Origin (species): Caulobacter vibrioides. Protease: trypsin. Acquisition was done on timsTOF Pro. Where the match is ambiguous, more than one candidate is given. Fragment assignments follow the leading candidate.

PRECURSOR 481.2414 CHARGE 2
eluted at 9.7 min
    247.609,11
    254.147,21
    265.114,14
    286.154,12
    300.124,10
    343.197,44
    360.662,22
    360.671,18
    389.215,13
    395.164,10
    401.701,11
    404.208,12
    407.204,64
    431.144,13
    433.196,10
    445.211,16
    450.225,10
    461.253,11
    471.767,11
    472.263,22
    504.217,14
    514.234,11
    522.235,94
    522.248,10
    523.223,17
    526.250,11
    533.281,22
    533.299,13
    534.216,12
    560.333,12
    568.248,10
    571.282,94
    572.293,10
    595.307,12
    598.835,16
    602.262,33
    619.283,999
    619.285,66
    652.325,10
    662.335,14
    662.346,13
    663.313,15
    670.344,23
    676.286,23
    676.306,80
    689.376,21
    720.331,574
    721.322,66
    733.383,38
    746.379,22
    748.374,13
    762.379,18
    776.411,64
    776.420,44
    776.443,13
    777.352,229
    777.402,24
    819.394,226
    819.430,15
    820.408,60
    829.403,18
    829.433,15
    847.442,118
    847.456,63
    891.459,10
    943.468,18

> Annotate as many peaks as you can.
407.204,y3 +MTR
522.235,y4 +D
619.285,y5 +P
720.331,y6 +T
360.671,y6(2+)
819.394,y7 +V
343.197,b4
504.217,y4-18
602.262,y5-17

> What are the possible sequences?
AAVTPDMTR
P(correct): 99%